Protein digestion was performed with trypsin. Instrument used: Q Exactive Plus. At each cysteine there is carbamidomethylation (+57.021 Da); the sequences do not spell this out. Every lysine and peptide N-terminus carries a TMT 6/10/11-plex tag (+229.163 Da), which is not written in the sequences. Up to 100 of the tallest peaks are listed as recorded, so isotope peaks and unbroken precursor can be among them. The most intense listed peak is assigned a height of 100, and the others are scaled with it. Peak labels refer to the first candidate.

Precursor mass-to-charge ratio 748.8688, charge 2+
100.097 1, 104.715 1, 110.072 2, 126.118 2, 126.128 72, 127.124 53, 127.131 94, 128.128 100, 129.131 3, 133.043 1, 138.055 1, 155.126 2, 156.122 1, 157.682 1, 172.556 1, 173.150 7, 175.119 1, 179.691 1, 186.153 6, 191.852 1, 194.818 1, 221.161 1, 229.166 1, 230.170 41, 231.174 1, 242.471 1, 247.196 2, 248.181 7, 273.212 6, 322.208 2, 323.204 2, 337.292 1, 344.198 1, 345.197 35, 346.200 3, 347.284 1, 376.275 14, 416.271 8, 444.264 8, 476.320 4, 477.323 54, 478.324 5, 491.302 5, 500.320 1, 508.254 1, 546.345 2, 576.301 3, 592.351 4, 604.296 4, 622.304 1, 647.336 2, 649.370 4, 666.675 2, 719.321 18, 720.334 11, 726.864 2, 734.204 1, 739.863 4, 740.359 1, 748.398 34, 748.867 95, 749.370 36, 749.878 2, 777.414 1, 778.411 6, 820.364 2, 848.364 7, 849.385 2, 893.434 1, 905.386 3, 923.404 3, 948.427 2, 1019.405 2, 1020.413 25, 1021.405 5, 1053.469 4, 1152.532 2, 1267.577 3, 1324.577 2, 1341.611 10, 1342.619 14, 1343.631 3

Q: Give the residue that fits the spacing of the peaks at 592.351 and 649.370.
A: The gap is 57.019, which matches glycine (G), residue mass 57.021.

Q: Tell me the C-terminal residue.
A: K, lysine.

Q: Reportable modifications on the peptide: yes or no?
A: Yes, it bears deamidation on N7.

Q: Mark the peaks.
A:
376.28 y1 +K
477.32 y2 +T
592.35 y3 +N[+0.9840]
649.37 y4 +G
778.41 y5 +E
893.43 y6 +D
1053.47 y7 +C
1152.53 y8 +V
345.20 b1 +D
444.26 b2 +V
604.30 b3 +C
719.32 b4 +D
848.36 b5 +E
905.39 b6 +G
1020.41 b7 +N[+0.9840]
416.27 a2
576.30 a3
820.36 a5
739.86 precursor-H2O²⁺
748.87 precursor²⁺
133.04 immonium C(cam)
230.17 whole tag
126.12 tag reporter
126.13 tag reporter
127.12 tag reporter
127.13 tag reporter
128.13 tag reporter
129.13 tag reporter
231.17 whole tag 13C
346.20 b1 13C
478.32 y2 13C
740.36 precursor-H2O²⁺ 13C
749.37 precursor²⁺ 13C
749.88 precursor²⁺ 13C2

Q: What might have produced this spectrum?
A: DVCDEGN[+0.9840]TK
Confidence: 0.99

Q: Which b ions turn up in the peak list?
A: b1, b2, b3, b4, b5, b6 and b7.

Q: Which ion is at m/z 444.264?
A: The identity of the m/z 444.264 peak is b2: the first 2 residues (DV), charge 1+.

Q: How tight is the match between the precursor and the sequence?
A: Theoretical m/z 748.8688; mass error 0.0 ppm.